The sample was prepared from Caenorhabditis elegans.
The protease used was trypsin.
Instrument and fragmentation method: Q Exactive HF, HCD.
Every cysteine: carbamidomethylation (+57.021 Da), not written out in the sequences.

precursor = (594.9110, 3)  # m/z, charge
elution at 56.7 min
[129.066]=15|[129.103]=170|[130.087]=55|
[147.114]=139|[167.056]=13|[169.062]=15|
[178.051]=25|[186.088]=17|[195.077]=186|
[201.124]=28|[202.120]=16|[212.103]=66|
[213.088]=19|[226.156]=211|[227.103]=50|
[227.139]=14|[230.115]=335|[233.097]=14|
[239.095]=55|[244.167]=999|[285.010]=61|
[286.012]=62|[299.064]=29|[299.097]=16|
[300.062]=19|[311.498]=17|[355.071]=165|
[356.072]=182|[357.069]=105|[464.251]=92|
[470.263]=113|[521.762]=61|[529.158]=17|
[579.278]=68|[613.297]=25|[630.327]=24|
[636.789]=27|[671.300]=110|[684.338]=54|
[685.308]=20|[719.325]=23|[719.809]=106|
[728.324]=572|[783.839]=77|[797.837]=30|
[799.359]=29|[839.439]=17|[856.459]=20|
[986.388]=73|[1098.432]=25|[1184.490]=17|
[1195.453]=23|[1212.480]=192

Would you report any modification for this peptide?
Yes, namely phosphorylation on S4.

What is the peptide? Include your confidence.
TQNS(+79.97)DDDATREPEPK
Reliability: 99%

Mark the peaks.
y(1)-H2O (129.103), y(1)-NH3 (130.087), y(1) (147.114), a(2) (202.120), b(2)-H2O (212.103), b(2)-NH3 (213.088), y(2)-H2O (226.156), internal EP (227.103), y(2)-NH3 (227.139), b(2) (230.115), y(2) (244.167), y(8) 2+ (464.251), y(4) (470.263), y(9) 2+ (521.762), y(10) 2+ (579.278), y(11) 2+ (636.789), y(12)-H3PO4 2+ (671.300), y(13)-H3PO4 2+ (728.324), y(7) (856.459)